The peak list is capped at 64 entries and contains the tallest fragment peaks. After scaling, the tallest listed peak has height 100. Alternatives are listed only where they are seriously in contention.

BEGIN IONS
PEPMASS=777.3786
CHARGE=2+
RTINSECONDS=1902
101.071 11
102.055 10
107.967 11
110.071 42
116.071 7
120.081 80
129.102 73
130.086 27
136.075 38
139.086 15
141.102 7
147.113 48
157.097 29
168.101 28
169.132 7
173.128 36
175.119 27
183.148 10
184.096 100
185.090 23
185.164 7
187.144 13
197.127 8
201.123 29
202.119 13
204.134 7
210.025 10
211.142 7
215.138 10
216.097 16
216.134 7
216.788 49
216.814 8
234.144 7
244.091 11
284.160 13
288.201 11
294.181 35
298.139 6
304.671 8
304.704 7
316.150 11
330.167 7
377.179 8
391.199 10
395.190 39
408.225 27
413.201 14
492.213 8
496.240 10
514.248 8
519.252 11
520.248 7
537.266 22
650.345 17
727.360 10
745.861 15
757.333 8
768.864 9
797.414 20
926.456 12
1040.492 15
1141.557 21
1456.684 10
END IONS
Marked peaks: 147.113 = y(1) +K, 294.181 = y(2) +F, 408.225 = y(3) +N, 537.266 = y(4) +E, 650.345 = y(5) +L, 797.414 = y(6) +F, 926.456 = y(7) +E, 1040.492 = y(8) +N, 1141.557 = y(9) +T, 1456.684 = y(11) +SK(succ), 185.090 = b(2) +PS, 413.201 = b(3) +K(succ), 514.248 = b(4) +T, 757.333 = b(6) +NE, 129.102 = y(1)-H2O, 130.086 = y(1)-NH3, 391.199 = y(3)-NH3, 519.252 = y(4)-H2O, 520.248 = y(4)-NH3, 395.190 = b(3)-H2O, 496.240 = b(4)-H2O, 157.097 = a(2), 768.864 = precursor-NH3++, 216.097 = internal TN, 244.091 = internal NE, 298.139 = internal SK(succ)-H2O, 316.150 = internal SK(succ), 330.167 = internal K(succ)T, 102.055 = imm E, 120.081 = imm F
First choice: PSK(succ)TNEFLENFK (confidence 90%)
Elemental formula: C70H104N16O24; Theoretical neutral mass: 1552.7409 Da; Mass error: +1.1 ppm; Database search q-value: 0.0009; Source protein: Protein NipSnap homolog 3B (Nipsnap3b, Q9CQE1); Position in protein: 46-57; Order not shown by the fragments: none

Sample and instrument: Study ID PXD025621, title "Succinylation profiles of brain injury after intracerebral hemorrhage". The sample comes from Mus musculus. Recorded for this sample: strain: C57BL/6; material: brain tissue; treatment: sham (saline injection); time: 3 days after surgery; extract: succinyllysine-enriched peptides. Cleavage enzyme: trypsin. Run on Q Exactive HF, fragmented with HCD.